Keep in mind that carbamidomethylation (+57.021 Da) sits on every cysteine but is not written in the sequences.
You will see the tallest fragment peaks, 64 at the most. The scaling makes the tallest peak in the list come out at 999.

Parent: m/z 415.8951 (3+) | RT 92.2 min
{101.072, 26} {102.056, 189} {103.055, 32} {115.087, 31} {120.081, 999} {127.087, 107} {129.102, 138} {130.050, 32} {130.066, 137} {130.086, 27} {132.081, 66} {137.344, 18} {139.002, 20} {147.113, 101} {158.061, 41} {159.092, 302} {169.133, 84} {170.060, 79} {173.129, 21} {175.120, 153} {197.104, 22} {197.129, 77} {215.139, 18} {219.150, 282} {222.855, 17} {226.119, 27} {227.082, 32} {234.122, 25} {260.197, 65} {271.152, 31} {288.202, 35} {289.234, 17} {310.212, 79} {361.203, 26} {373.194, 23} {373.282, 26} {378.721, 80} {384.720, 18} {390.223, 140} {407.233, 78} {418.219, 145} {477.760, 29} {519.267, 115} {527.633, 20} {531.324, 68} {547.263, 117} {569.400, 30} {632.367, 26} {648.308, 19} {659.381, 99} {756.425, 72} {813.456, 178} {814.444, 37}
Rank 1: FVWGPQDKLR [almost certain, 99%]
Mods: none | Molecular formula: C59H88N16O14 | Mass error: -2.5 ppm | Cleavages seen: 6 of 9 | Protein match: Opioid growth factor receptor (OGFR, Q9NZT2) | Organism: Homo sapiens | Order not fixed by the main ion series: F1-W3, D7-K8
Assigned peaks: y1 at 175.12; y2 at 288.20; y4 at 531.32; y5 at 659.38; y6^2 at 378.72; y7 at 813.46; y7^2 at 407.23; a2 at 219.15; internal-PQ at 226.12; immonium Q at 101.07; immonium F at 120.08; immonium W at 159.09

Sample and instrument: The material is from Homo sapiens. Sample conditions: material: peripheral blood mononuclear cells; treatment: untreated control; extract: cytoplasmic proteins; method: LC-MS/MS, Q Exactive. Digestion protease: trypsin. Acquired with HCD fragmentation.